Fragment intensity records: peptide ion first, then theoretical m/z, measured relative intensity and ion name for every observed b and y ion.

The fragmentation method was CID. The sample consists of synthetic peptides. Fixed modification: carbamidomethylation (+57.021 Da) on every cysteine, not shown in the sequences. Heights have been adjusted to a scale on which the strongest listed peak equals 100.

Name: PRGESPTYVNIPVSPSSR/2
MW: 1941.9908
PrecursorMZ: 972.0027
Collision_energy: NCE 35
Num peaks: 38
440.23 20 b4
446.24 11 y4
494.25 2 b9(2+)
527.26 8 b5
528.30 3 y10(2+)
533.27 13 y5
551.27 2 b10(2+)
607.81 2 b11(2+)
609.83 1 y11(2+)
632.34 3 y6
660.35 2 y12(2+)
708.88 4 y13(2+)
725.36 2 b7
729.39 100 y7
752.39 1 y14(2+)
816.92 2 y15(2+)
841.43 2 b16(2+)
842.47 18 y8
845.43 2 y16(2+)
884.95 2 b17(2+)
888.42 8 b8
923.48 6 y17(2+)
956.52 60 y9
987.49 7 b9
1055.58 19 y10
1101.53 21 b10
1214.62 55 b11
1218.65 9 y11
1311.67 2 b12
1319.70 3 y12
1410.74 16 b13
1416.75 36 y13
1497.77 8 b14
1503.78 42 y14
1632.82 4 y15
1681.85 2 b16
1689.84 28 y16
1768.89 5 b17

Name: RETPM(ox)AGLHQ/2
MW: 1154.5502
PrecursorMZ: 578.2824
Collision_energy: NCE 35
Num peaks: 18
284.14 22 y2
286.15 3 b2
351.67 3 b6(2+)
380.18 3 b7(2+)
387.20 6 b3
397.22 3 y3
436.72 5 b8(2+)
454.24 6 y4
500.23 4 y9(2+)
505.25 100 b9(2+)
525.28 14 y5
631.29 8 b5
702.32 6 b6
759.35 8 b7
769.37 9 y7
870.41 4 y8
872.43 58 b8
1009.49 14 b9

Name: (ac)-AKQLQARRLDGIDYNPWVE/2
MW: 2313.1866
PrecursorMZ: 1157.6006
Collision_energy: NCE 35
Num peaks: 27
433.21 2 y3
483.29 2 b4
530.26 13 y4
554.34 1 b9(2+)
611.85 21 b10(2+)
640.37 1 b11(2+)
644.30 1 y5
682.39 2 b6
696.91 3 b12(2+)
738.86 1 y12(2+)
754.42 100 b13(2+)
807.37 3 y6
835.95 2 b14(2+)
838.49 7 b7
852.43 2 y14(2+)
892.97 11 b15(2+)
941.50 3 b16(2+)
994.59 8 b8
1035.48 3 y8
1084.07 17 b18(2+)
1092.50 14 y9
1107.67 3 b9
1207.53 5 y10
1222.70 42 b10
1279.72 1 b11
1476.71 1 y12
1507.83 8 b13

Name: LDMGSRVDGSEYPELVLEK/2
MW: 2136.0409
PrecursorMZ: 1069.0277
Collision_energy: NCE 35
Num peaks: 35
389.24 5 y3
488.31 4 y4
601.39 6 y5
655.79 1 b12(2+)
660.31 2 b6
704.31 1 b13(2+)
730.43 1 y6
759.38 4 b7
768.84 6 b14(2+)
817.43 2 y14(2+)
825.38 9 b15(2+)
827.49 20 y7
860.94 2 y15(2+)
874.41 42 b8
889.45 2 y16(2+)
931.43 4 b9
954.97 100 y17(2+)
990.55 11 y8
995.97 5 b18(2+)
1012.49 2 y18(2+)
1018.46 4 b10
1119.59 2 y9
1147.50 15 b11
1206.63 1 y10
1263.65 38 y11
1310.57 39 b12
1378.67 6 y12
1477.74 2 y13
1536.66 12 b14
1633.84 3 y14
1649.75 10 b15
1720.88 2 y15
1748.82 20 b16
1861.90 12 b17
1990.94 6 b18

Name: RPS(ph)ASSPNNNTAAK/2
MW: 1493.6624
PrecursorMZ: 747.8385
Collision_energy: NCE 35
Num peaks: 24
254.16 97 b2
289.19 4 y3
366.69 3 y7(2+)
390.23 3 y4
492.20 5 b4
504.28 6 y5
537.76 3 y11(2+)
579.23 5 b5
603.75 2 b11(2+)
618.32 5 y6
666.26 5 b6
674.79 5 b13(2+)
732.36 4 y7
829.42 35 y8
877.36 1 b8
916.45 13 y9
991.40 1 b9
1003.48 17 y10
1074.52 15 y11
1105.44 2 b10
1206.49 4 b11
1241.52 100 y12
1277.53 3 b12
1348.56 2 b13